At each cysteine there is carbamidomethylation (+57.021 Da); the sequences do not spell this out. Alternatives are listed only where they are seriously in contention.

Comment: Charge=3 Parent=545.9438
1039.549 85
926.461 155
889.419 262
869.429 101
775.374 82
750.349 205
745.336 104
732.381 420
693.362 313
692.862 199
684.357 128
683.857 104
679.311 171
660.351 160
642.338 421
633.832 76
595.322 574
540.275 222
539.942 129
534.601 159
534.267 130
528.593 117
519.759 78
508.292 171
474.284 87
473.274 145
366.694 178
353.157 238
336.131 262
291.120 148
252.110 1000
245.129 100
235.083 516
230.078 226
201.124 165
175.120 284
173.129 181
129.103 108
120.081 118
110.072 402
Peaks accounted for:
110.072	H immonium
120.081	F immonium
175.120	y1
235.083	b2-NH3
245.129	int. PF
252.110	b2
336.131	b3-NH3
353.157	b3
366.694	y6++
508.292	y4
539.942	prec-H2O+++
540.275	prec-NH3+++
595.322	y5
642.338	y11++
683.857	y12-H2O++
684.357	y12-H2O++ isotope
692.862	y12++
693.362	y12++ isotope
732.381	y6
926.461	y8
1039.549	y9
Proposed peptide: NHTPFLGHHSFSVR
Estimated confidence: confident
Modified residues: none
Elemental formula: C74H106N24O19
Calculated monoisotopic mass: 1634.8066 Da
Mass error: +1.8 ppm
Intensity explained: 69%
From protein: Epithelial sodium channel subunit delta (SCNN1D, P51172)
Residues: 497-510
Species: Homo sapiens

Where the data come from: Biological source: Homo sapiens. Digested with trypsin. The data were collected using HCD fragmentation.